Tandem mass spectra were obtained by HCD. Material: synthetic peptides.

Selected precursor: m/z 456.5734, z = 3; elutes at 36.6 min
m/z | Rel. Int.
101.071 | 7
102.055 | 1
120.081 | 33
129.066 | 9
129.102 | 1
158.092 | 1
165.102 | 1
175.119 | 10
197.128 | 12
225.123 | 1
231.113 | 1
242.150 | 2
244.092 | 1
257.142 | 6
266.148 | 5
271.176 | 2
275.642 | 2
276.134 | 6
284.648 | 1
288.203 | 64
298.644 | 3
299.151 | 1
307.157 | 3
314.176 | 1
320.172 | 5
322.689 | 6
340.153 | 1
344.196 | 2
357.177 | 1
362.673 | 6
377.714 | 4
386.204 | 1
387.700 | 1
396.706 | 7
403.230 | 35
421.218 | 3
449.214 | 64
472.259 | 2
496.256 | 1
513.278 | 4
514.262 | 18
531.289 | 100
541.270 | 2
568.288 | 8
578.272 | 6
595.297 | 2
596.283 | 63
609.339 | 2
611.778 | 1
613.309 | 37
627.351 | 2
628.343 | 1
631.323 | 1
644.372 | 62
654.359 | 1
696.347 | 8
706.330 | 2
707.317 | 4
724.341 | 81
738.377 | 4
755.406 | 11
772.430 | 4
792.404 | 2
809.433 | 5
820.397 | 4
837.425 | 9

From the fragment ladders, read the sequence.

The 3+ precursor at m/z 456.5734 corresponds to a neutral mass of 1366.698 Da.

Stepping through the y ions from the C-terminus, beginning from water plus a proton (19.018):
y1 175.119: +156.101 = R
y2 288.203: +113.084 = L/I
y3 403.230: +115.027 = D
y4 531.289: +128.059 = Q
y5 644.372: +113.083 = L/I
y6 772.430: +128.058 = Q
MH+ minus the last y ion: 595.28 = an open gap

The b series is read from the N-terminus and starts from a proton (1.007):
b2 320.172: +319.165 = perhaps R + Y (order unknown)
b3 449.214: +129.042 = E
b4 596.283: +147.069 = F
b5 724.341: +128.058 = Q
b6 837.425: +113.084 = L/I

From these steps alone: [gap 319.165]EFQLQDLR. I and L are not distinguished.

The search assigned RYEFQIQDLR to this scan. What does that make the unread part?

319.165: RY, 319.164 by calculation
Total: 1366.699 Da calculated, 1366.698 Da from the precursor.

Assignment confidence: 0.99
Fragment ions: 531.289 (y4), 724.341 (b5), 449.214 (b3), 288.203 (y2), 596.283 (b4), 644.372 (y5), 403.230 (y3), 120.081 (imm(F)), 514.262 (y4-NH3), 755.406 (y6-NH3), 175.119 (y1), 837.425 (b6), 696.347 (a5), 568.288 (a4), 101.071 (imm(Q)), 362.673 (b5²⁺), 257.142 (y4-H2O²⁺), 276.134 (internal-FQ), 322.689 (y5²⁺), 578.272 (b4-H2O), 320.172 (b2), 809.433 (a6), 266.148 (y4²⁺), 707.317 (b5-NH3), 513.278 (y4-H2O), 377.714 (y6-H2O²⁺), 772.430 (y6), 820.397 (b6-NH3), 421.218 (a3), 298.644 (b4²⁺), 242.150 (internal-QI), 271.176 (y2-NH3), 627.351 (y5-NH3), 706.330 (b5-H2O), 357.177 (internal-IQD), 386.204 (y3-NH3), 158.092 (y1-NH3), 102.055 (imm(E)), 314.176 (y5-NH3²⁺), 244.092 (internal-QD)